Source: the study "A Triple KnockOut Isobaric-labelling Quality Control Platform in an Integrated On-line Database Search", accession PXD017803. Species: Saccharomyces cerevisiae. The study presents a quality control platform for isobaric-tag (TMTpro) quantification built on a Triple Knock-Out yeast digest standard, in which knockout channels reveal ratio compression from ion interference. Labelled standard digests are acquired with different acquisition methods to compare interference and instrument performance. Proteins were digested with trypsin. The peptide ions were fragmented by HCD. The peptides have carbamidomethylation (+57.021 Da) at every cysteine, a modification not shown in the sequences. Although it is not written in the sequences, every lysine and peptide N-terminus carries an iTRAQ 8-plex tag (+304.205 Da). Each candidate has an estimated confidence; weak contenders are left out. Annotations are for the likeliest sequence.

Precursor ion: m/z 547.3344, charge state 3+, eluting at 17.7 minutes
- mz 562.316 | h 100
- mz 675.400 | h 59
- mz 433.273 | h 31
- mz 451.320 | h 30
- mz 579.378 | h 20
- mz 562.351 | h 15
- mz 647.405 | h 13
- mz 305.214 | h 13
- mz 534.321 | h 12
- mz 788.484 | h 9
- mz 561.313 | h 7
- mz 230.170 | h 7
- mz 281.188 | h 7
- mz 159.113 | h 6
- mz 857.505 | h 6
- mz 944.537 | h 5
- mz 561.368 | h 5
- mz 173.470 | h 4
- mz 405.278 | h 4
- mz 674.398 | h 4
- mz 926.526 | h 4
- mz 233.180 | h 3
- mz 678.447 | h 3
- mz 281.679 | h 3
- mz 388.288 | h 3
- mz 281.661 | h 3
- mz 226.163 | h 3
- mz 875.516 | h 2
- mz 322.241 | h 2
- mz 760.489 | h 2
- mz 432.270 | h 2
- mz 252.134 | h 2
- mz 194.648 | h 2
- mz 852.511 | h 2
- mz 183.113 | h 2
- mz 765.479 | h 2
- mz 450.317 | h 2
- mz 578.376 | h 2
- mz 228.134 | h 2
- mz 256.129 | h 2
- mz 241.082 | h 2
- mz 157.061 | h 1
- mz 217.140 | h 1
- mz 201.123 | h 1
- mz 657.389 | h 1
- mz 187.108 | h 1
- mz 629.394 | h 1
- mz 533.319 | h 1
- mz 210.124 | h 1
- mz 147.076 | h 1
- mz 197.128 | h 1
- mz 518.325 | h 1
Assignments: 451.320: y1, 226.163: y1(2+), 579.378: y2, 678.447: y3, 765.479: y4, 852.511: y5, 433.273: b1, 562.316: b2, 675.400: b3, 788.484: b4, 875.516: b5, 561.368: y2-H2O, 562.351: y2-NH3, 281.679: y2-NH3(2+), 657.389: b3-H2O, 857.505: b5-H2O, 944.537: b6-H2O, 405.278: a1, 534.321: a2, 647.405: a3, 760.489: a4, 159.113: SV-CO internal, 183.113: LS-H2O internal, 187.108: SV internal, 201.123: LS internal, 228.134: VQ internal, 305.214: tag ion
Peptide matches:
1. QELLSSVQK 99%
Modifications: only the fixed ones
Chemical formula: C58[13C]14H126N18[15N]2O22
Calculated mass: 1638.9766 Da
Matched intensity: 84%
Bonds covered: 8 of 8
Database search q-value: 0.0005
Precursor neutral mass: 1638.981 Da